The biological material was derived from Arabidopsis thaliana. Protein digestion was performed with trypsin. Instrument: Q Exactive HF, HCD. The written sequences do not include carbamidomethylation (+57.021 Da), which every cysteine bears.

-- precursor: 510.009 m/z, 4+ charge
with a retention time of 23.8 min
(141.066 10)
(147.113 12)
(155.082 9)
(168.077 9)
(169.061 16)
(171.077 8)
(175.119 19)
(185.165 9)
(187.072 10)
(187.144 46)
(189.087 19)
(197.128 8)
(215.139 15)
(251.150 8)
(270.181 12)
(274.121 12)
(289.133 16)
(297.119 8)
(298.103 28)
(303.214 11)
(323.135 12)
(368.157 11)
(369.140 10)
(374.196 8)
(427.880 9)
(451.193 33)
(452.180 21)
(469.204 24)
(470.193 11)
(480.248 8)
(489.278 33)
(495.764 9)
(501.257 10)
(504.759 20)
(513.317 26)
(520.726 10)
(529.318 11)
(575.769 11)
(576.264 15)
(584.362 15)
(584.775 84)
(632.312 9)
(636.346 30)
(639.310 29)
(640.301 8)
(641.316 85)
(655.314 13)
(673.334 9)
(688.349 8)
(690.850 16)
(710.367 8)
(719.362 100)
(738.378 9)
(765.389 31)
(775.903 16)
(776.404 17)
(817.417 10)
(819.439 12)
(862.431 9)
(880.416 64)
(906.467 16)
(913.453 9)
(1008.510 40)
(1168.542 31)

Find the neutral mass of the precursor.
The expression (m/z − 1.00728) × 4 evaluates to 2036.007 Da.

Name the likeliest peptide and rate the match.
QGEATLGVICKDEFGERK, 99%

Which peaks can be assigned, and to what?
147.113: y1
168.077: b2-H2O
169.061: b2-NH3
187.072: internal GE
187.144: internal TL-CO
197.128: internal TL-H2O
215.139: internal TL
270.181: internal LGV
274.121: internal IC
289.133: internal CK
297.119: b3-H2O
298.103: b3-NH3
303.214: y2
368.157: b4-H2O
369.140: b4-NH3
374.196: y6-H2O²⁺
427.880: y10³⁺
469.204: b5-H2O
470.193: b5-NH3
489.278: y4
504.759: y8²⁺
575.769: y9-H2O²⁺
576.264: y9-NH3²⁺
584.775: y9²⁺
632.312: y10-H2O²⁺
636.346: y5
639.310: b7-H2O
641.316: y10²⁺
690.850: y11²⁺
719.362: y12²⁺
738.378: b8-H2O
765.389: y6
775.903: y13²⁺
776.404: y13²⁺ M+1
817.417: y14-H2O²⁺
880.416: y7
1008.510: y8
1168.542: y9

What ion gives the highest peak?
The m/z 719.362 peak is y12²⁺, meaning the last 12 residues (GVICKDEFGERK), charge 2+.

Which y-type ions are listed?
y1, y2, y4, y5, y6, y7, y8, y9, y10, y11, y12 and y13.

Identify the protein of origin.
Vicilin-like seed storage protein At2g28490 (At2g28490, Q9SK09), residues 145 to 162; it is shared, with other genes numbering 3.

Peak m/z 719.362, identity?
That's y12²⁺ at m/z 719.362, in other words the last 12 residues (GVICKDEFGERK), charge 2+.